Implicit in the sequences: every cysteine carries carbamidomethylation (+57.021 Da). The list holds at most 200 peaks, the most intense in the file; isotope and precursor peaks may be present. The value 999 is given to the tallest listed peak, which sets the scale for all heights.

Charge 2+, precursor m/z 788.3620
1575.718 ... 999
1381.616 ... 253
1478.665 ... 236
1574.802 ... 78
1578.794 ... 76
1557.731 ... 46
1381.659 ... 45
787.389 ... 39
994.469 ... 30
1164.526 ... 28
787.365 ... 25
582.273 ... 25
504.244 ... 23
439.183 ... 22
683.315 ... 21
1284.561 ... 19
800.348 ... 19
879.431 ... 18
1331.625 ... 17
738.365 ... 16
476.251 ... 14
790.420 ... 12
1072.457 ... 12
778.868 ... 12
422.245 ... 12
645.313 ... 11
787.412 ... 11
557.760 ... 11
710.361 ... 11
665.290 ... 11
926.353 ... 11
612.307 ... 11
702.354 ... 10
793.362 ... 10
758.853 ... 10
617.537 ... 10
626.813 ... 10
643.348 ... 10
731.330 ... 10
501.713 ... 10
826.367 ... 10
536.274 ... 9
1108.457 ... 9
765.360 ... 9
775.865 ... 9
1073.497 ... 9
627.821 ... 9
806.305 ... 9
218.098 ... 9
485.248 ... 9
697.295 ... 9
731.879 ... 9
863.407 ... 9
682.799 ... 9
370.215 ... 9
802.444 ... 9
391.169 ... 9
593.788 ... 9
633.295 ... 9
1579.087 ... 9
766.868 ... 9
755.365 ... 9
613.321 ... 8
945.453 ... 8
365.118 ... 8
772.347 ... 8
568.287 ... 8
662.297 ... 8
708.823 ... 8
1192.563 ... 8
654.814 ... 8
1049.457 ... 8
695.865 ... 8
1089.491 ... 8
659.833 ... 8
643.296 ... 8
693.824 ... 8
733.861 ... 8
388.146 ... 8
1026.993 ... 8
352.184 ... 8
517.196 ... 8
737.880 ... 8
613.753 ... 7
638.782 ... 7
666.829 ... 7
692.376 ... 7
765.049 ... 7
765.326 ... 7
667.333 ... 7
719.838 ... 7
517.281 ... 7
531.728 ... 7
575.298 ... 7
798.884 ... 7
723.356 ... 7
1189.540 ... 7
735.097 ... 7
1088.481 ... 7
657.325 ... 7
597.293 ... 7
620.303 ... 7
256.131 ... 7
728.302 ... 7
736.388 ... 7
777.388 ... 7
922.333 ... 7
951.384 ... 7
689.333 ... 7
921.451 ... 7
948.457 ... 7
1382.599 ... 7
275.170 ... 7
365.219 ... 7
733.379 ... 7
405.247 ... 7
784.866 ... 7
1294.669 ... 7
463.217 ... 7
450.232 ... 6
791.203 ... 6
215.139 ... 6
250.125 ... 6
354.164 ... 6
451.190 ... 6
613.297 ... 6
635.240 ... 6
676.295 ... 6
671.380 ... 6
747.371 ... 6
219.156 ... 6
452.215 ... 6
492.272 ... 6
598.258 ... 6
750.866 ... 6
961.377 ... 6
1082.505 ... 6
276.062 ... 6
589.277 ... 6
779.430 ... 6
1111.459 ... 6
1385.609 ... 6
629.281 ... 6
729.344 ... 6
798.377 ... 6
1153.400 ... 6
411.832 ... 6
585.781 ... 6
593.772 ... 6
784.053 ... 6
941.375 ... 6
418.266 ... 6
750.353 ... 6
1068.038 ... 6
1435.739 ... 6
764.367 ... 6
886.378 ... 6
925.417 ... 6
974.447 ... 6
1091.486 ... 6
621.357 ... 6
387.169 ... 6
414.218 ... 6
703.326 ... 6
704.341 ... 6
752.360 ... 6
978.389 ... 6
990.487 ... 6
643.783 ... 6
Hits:
1) PPPPDEFVDCFQK | 99%
Mods: only the fixed ones; Chemical formula: C72H102N16O22S; Calculated monoisotopic mass: 1574.7075 Da; Mass error: +1.2 ppm; Bond coverage: 9 of 12; From protein: Epidermal growth factor receptor kinase substrate 8 (Eps8, Q08509); Position in protein: 322-334; Order not shown by the fragments: P4-D5, F7-V8, Q12-K13
Fragment annotation:
y(2)	275.170
y(3)	422.245
int(PPDE)	439.183
y(7)-H2O++	463.217
a(5)	476.251
b(5)	504.244
y(4)	582.273
b(6)	633.295
y(11)-NH3++	682.799
y(5)	697.295
y(12)-NH3++	731.330
b(8)	879.431
y(7)-H2O	925.417
b(9)	994.469
y(10)	1284.561
y(11)	1381.616
y(12)	1478.665
p	1575.718

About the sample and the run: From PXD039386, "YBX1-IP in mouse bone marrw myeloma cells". The sample under study is from Mus musculus. The sample: material: bone marrow myeloma cells; treatment: immunoprecipitation with anti-YBX1 antibody; extract: YBX1 immunoprecipitate, in-gel trypsin digest. The digest was prepared with trypsin. Measured on Q Exactive HF (CID).